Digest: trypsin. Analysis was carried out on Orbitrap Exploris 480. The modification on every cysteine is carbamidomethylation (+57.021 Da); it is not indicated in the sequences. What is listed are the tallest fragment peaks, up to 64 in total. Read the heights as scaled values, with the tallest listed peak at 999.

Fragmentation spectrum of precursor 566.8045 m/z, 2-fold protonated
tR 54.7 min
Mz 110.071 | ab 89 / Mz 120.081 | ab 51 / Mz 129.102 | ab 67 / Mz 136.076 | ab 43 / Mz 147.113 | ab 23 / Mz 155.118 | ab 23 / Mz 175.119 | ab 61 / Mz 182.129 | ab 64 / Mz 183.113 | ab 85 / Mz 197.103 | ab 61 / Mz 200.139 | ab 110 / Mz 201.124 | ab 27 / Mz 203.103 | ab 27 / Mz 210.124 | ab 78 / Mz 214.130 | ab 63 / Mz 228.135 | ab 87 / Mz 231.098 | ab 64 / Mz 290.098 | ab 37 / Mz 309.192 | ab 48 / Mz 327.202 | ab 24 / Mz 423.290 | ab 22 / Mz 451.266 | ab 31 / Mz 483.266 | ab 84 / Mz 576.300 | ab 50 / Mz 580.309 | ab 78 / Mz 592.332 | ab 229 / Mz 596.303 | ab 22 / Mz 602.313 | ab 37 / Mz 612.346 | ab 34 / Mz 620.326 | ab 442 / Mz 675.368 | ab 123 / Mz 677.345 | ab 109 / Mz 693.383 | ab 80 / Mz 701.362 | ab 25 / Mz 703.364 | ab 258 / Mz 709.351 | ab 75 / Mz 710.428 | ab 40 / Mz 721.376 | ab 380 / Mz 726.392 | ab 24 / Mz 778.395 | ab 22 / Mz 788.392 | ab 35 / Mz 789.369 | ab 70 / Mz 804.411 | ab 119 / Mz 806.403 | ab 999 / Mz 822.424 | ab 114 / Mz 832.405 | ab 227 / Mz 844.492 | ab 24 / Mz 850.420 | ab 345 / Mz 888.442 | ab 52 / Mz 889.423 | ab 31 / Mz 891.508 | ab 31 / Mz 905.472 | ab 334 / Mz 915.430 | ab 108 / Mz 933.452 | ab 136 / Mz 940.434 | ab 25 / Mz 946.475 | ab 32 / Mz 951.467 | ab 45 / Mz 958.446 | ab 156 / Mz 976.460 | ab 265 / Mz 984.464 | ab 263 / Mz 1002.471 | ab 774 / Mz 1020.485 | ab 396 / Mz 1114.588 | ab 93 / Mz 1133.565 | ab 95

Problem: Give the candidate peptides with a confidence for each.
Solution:
#1 QVVPEEYLR, 99%

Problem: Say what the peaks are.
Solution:
136.076	Y immonium
175.119	y1
200.139	a2
210.124	b2-H2O
228.135	b2
309.192	b3-H2O
327.202	b3
451.266	y3
580.309	y4
709.351	y5
788.392	y6-H2O
806.403	y6
888.442	y7-NH3
905.472	y7

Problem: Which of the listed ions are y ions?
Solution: y1, y3, y4, y5, y6 and y7.

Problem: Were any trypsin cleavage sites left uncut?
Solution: The peptide contains none.

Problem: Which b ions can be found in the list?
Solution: b2 and b3.